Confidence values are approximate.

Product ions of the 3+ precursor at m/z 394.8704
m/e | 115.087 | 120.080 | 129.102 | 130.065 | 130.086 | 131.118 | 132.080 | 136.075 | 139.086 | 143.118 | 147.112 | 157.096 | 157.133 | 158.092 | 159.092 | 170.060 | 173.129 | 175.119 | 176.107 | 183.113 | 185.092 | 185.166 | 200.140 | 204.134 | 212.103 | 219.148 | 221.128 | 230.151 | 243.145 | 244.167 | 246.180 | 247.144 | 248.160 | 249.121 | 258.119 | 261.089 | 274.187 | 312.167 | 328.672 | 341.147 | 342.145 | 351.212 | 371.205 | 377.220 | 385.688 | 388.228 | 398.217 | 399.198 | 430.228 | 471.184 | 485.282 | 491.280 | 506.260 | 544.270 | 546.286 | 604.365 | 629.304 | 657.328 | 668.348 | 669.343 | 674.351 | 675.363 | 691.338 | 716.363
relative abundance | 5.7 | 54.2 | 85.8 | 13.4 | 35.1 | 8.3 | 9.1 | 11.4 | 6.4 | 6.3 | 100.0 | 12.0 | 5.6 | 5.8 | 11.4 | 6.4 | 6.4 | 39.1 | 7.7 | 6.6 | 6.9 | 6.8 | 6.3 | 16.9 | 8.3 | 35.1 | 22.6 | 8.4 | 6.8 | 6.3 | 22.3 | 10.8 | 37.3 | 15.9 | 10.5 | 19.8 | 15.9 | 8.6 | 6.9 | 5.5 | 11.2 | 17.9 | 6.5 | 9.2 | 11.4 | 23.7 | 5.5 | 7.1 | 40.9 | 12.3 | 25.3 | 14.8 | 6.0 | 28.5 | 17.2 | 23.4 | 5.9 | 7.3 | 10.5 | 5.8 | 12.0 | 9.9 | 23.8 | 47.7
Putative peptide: KAWENS(-18.01)PNVR
Estimated confidence: 0.85
Mods: dehydration on S6; Calculated monoisotopic mass: 1181.5942 Da; Mass error: -4.0 ppm; Bonds covered: 8 of 9; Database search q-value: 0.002; Observed mass: 1181.589 Da
Peak labels: y1 (175.12); y2 (274.19); y3 (388.23); y4 (485.28); y4^2+ (243.15); y6 (668.35); y7^2+ (399.20); b2 (200.14); b5 (629.30); y1-NH3 (158.09); y3-NH3 (371.21); b2-NH3 (183.11); W immonium (159.09)

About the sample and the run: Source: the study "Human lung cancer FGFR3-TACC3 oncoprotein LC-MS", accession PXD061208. Sample origin: Homo sapiens. The sample: strain: A549; material: cell lysate immunoprecipitate; genotype: FGFR3 overexpression; extract: anti-FLAG immunoprecipitation. The digesting enzyme was trypsin. MS instrument: Orbitrap Exploris 480 | fragmentation: HCD.